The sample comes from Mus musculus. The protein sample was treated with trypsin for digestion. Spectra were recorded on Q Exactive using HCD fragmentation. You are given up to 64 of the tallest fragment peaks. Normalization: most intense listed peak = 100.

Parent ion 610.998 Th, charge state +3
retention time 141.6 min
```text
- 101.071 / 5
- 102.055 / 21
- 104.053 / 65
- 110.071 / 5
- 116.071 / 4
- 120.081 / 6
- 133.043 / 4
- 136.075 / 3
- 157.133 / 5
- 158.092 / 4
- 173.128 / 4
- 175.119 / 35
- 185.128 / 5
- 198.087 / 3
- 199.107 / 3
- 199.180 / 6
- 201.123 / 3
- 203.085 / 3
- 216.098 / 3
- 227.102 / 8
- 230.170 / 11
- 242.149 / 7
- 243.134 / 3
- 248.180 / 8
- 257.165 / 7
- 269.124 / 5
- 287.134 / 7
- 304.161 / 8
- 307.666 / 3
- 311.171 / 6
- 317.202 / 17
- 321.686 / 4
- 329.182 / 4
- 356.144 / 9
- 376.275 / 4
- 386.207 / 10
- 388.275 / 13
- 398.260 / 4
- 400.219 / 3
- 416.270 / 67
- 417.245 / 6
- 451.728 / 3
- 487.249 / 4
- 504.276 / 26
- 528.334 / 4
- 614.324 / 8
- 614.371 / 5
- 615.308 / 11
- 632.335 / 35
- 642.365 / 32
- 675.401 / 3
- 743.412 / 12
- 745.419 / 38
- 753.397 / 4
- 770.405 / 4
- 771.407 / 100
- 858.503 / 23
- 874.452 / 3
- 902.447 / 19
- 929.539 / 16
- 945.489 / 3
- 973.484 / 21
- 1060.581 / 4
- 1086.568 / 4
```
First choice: (+229.16)-SVPEEMALLQSLER [near certain, 99%]
Modifications: a TMT 6/10/11-plex tag on the N-terminus
Calculated monoisotopic mass: 1829.9760 Da
Share of listed intensity explained: 90%
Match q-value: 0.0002
Species: Mus musculus
Neutral mass: 1829.972 Da
Assignments: imm(Q) at 101.071, imm(E) at 102.055, imm(M) at 104.053, int. AL-28 at 157.133, y1-17 at 158.092, int. SL-28 at 173.128, y1 at 175.119, int. AL at 185.128, int. QS-18 at 198.087, int. PE-28 at 199.107, int. SL at 201.123, int. MA at 203.085, int. QS at 216.098, int. PE at 227.102, cleaved tag at 230.170, int. LQ at 242.149, int. LE at 243.134, y2-17 at 287.134, y2 at 304.161, y5-18^2+ at 307.666, int. LQS-18 at 311.171, b1 at 317.202, int. LQS at 329.182, int. PEE at 356.144, a2 at 388.275, b2-18 at 398.260, y3-17 at 400.219, b2 at 416.270, y3 at 417.245, y4-17 at 487.249, y4 at 504.276, y5-18 at 614.324, a4 at 614.371, y5-17 at 615.308, y5 at 632.335, b4 at 642.365, a5 at 743.412, y6 at 745.419, b5-18 at 753.397, b5 at 771.407, y7 at 858.503, a6 at 874.452, b6 at 902.447, y8 at 929.539, a7 at 945.489, b7 at 973.484, y9 at 1060.581, b8 at 1086.568